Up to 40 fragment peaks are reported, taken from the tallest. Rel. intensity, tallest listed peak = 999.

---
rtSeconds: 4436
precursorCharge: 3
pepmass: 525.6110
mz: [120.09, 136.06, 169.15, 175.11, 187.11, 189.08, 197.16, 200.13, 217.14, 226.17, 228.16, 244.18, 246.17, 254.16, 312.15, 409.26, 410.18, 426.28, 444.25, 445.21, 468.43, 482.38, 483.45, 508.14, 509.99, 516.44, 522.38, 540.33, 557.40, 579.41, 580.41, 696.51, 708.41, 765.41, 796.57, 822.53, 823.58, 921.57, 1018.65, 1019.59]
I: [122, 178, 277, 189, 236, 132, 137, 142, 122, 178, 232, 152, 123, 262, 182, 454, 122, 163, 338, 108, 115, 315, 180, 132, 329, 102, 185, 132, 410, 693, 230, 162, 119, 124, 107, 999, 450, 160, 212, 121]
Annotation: 136.06 = imm(Y); 175.11 = y1; 189.08 = a2; 217.14 = b2; 228.16 = y2-H2O; 246.17 = y2; 312.15 = b3-H2O; 409.26 = y3; 410.18 = y3 M+1; 426.28 = b4-H2O; 444.25 = b4; 445.21 = b4 M+1; 509.99 = y10^2; 522.38 = y4; 540.33 = b5-NH3; 557.40 = b5; 579.41 = y5; 580.41 = y5 M+1; 708.41 = y6; 765.41 = y7; 822.53 = y8; 823.58 = y8 M+1; 921.57 = y9; 1018.65 = y10; 1019.59 = y10 M+1
Proposed sequence: DTLNIPVGGEGLYAR (very high, 99%)
Chemical formula: C69H111N19O23
Calculated mass: 1573.8100 Da
Share of listed intensity explained: 71%
Bond coverage: 12 of 14
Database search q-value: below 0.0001
From protein: Transmembrane protein (TGME49_229920, A0A125YS26)

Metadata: Species of origin: Toxoplasma gondii. Isolated conoid preparation run on 12% Bis-Tris SDS-PAGE, lanes cut into three sections and pooled, in-gel trypsin digestion; 2 h gradient on C18 CSH nanocolumn, Orbitrap Eclipse OT-IT-HCD. Digestion was done with trypsin. These spectra were measured on Orbitrap Eclipse. MS2 resolution: low (0.5 m/z tolerance).